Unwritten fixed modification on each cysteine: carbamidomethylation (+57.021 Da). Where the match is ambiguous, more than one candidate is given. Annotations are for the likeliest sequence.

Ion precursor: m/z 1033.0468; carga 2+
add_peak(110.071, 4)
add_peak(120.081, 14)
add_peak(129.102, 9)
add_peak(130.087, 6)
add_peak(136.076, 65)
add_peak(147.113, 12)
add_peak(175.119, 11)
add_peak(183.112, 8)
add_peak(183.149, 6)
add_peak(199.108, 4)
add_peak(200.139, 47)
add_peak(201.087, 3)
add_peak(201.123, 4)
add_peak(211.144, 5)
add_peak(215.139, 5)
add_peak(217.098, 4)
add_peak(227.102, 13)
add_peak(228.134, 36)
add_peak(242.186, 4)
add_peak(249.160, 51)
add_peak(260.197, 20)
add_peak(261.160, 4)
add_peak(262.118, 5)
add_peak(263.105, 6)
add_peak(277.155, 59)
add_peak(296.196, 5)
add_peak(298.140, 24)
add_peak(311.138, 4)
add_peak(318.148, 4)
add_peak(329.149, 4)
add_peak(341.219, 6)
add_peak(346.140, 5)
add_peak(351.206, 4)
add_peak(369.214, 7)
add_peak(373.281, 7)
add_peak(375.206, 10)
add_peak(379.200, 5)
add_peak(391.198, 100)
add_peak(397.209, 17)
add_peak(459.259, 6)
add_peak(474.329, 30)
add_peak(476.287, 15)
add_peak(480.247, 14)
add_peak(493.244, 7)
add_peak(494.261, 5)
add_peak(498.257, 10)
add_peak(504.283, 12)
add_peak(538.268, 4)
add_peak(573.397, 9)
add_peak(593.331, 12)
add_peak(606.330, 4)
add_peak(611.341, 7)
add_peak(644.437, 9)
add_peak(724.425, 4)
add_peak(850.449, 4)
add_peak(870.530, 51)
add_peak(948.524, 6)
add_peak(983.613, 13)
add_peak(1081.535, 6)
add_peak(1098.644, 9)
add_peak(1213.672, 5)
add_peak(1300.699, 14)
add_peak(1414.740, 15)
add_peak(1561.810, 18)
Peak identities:
| m/z | ion |
|---|---|
| 120.081 | Imm-F |
| 129.102 | y1-H2O |
| 130.087 | y1-NH3 |
| 136.076 | Imm-Y |
| 147.113 | y1 |
| 183.112 | int. VT-H2O |
| 183.149 | int. LP-CO |
| 199.108 | int. PE-CO |
| 200.139 | int. LN-CO |
| 201.087 | int. EA |
| 201.123 | int. VT |
| 211.144 | int. LP |
| 215.139 | int. TI |
| 227.102 | int. PE |
| 228.134 | int. LN |
| 242.186 | y2-H2O |
| 249.160 | a2 |
| 260.197 | y2 |
| 261.160 | int. IF |
| 262.118 | int. FN |
| 277.155 | b2 |
| 298.140 | int. PEA |
| 341.219 | int. LNI |
| 373.281 | y3 |
| 375.206 | int. NIF |
| 391.198 | b3 |
| 397.209 | int. PEAV |
| 474.329 | y4 |
| 476.287 | a4 |
| 498.257 | int. PEAVT |
| 504.283 | b4 |
| 573.397 | y5 |
| 611.341 | int. PEAVTI |
| 644.437 | y6 |
| 870.530 | y8 |
| 983.613 | y9 |
| 1098.644 | y10 |
| 1213.672 | y11 |
| 1300.699 | y12 |
| 1414.740 | y13 |
| 1561.810 | y14 |
Best match: YLNIFNSDDLPEAVTILK
How sure: 0.99
Error: +0.5 ppm; Backbone bonds with an ion: 15 of 17; Neutral mass: 2064.079 Da; Residues whose order the peaks leave open: Y1-L2, P11-E12

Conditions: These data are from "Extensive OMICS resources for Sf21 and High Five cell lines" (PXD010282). Species in the dataset: Spodoptera frugiperda and Trichoplusia ni. Sample details: strain: Sf21; material: cells; extract: tryptic peptides, high pH reversed-phase prefractionated; method: MaxQuant Andromeda peak list, HCD FTMS. Digestion of the proteins employed trypsin. Note that fragments of known charge are reported as if singly charged.